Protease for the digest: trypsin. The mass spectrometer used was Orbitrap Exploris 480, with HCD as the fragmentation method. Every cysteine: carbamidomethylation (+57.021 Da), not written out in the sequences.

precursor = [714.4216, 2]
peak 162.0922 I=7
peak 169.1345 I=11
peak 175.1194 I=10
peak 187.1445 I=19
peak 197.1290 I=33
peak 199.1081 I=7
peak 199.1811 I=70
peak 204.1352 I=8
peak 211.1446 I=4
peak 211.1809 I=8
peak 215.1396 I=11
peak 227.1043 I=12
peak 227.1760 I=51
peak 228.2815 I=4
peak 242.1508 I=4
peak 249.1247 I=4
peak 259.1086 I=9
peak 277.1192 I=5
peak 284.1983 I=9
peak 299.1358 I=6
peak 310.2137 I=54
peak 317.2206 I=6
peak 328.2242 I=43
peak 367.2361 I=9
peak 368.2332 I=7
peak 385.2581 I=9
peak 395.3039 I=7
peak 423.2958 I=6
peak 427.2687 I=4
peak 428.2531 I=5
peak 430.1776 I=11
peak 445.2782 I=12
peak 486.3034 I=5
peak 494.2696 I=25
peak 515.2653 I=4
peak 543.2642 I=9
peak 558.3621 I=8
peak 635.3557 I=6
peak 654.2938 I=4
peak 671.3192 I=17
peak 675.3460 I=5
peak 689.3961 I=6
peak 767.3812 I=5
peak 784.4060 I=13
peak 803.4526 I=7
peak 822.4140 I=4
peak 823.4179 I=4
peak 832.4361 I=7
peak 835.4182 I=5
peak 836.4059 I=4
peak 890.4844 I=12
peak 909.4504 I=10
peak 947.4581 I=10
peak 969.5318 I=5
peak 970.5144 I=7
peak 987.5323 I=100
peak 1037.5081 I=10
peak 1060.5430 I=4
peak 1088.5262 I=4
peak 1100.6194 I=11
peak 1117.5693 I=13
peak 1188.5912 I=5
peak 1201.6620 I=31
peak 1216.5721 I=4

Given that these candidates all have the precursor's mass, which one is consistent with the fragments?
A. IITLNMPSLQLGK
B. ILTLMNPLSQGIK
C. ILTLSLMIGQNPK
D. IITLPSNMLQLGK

D fits best. The b and y ion matches total 10 for A, 8 for B, 6 for C and 13 for D.

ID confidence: near certain
Matched peaks: int. IT-CO = 187.14 | int. IT-H2O = 197.13 | a2 = 199.18 | y2 = 204.14 | int. LP = 211.14 | int. IT = 215.14 | b2 = 227.18 | int. LQ = 242.15 | int. PSN = 299.14 | b3-H2O = 310.21 | y3 = 317.22 | b3 = 328.22 | b4-H2O = 423.30 | y4-H2O = 427.27 | y4-NH3 = 428.25 | int. PSNM = 430.18 | y4 = 445.28 | y9^2+ = 494.27 | int. PSNML = 543.26 | y5 = 558.36 | int. PSNMLQ = 671.32 | y6 = 689.40 | y7 = 803.45 | y8 = 890.48 | y9-NH3 = 970.51 | y9 = 987.53 | y10 = 1100.62 | y11 = 1201.66